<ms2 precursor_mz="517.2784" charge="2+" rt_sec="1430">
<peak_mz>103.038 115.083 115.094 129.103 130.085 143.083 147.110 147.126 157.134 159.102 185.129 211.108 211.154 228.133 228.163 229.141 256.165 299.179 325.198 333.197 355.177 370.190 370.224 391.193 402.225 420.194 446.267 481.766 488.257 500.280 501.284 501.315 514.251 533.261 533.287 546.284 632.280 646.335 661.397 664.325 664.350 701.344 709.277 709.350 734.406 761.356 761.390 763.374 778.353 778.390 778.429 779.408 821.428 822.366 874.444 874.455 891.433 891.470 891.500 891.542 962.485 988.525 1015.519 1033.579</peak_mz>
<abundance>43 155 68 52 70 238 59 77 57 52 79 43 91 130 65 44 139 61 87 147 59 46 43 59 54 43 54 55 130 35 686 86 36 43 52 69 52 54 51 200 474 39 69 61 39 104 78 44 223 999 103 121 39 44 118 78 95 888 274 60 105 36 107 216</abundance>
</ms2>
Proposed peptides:
  AALNYPAWK, 99%
Mods: none; Calculated mass: 1032.5393 Da; Error: +2.9 ppm; Intensity explained: 54%; Bonds covered: 7 of 8; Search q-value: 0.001; Species: Opisthorchis viverrini; Order taken from the database: P6-A7
Ions assigned: 129.103 = y1-H2O, 130.085 = y1-NH3, 143.083 = b2, 147.110 = y1, 157.134 = int. AL-CO, 185.129 = int. AL, 228.133 = int. LN, 256.165 = b3, 333.197 = y2, 355.177 = int. PAW, 481.766 = y8²⁺, 501.284 = y4, 664.350 = y5, 761.356 = y6-NH3, 778.390 = y6, 874.444 = y7-NH3, 891.470 = y7

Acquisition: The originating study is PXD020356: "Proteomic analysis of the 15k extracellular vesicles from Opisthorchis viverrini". The biological material was derived from Opisthorchis viverrini. Conditions of this sample: material: extracellular vesicles pelleting at 15,000 g (microvesicles); extract: EV cargo (luminal) proteins. Proteolysis was carried out with trypsin. The spectra were recorded on TripleTOF 6600.